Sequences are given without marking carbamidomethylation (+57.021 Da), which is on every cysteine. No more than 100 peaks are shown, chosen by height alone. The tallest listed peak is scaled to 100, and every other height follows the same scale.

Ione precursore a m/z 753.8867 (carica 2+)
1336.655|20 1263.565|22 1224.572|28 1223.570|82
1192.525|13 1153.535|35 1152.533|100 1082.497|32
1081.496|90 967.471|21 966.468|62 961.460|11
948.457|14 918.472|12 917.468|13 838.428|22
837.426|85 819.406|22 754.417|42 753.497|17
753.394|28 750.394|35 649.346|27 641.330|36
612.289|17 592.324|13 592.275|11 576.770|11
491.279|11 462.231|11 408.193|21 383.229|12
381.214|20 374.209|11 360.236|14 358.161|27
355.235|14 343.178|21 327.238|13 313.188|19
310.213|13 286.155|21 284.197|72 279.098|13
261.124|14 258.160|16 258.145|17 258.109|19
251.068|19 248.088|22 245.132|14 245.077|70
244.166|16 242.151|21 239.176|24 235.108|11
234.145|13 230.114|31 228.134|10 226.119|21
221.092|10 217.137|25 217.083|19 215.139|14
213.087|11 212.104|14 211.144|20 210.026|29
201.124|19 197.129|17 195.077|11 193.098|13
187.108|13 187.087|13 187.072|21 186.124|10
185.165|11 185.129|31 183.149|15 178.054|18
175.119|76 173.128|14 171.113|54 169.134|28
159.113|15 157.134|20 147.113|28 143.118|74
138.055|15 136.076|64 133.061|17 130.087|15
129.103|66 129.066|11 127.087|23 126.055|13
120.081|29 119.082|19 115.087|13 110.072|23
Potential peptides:
- GILAADESTGTMGKR	0.99
Modified residues: none | Chemical formula: C61H107N19O23S | Mass error: +5.3 ppm | Backbone bonds with an ion: 12 of 14
Labelled peaks: 143.118 a2, 171.113 b2, 175.119 y1, 258.109 internal AAD, 284.197 b3, 327.238 a4, 355.235 b4, 360.236 y3, 491.279 y4, 576.770 y11²⁺, 592.324 y5, 612.289 y12²⁺, 649.346 y6, 750.394 y7, 837.426 y8, 838.428 y8 iso1, 948.457 y9-H2O, 966.468 y9, 967.471 y9 iso1, 1081.496 y10, 1082.497 y10 iso1, 1152.533 y11, 1153.535 y11 iso1, 1223.570 y12, 1224.572 y12 iso1, 1336.655 y13

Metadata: Protease used: trypsin. The peptide ions were fragmented by HCD; the mass spectrometer was Q Exactive.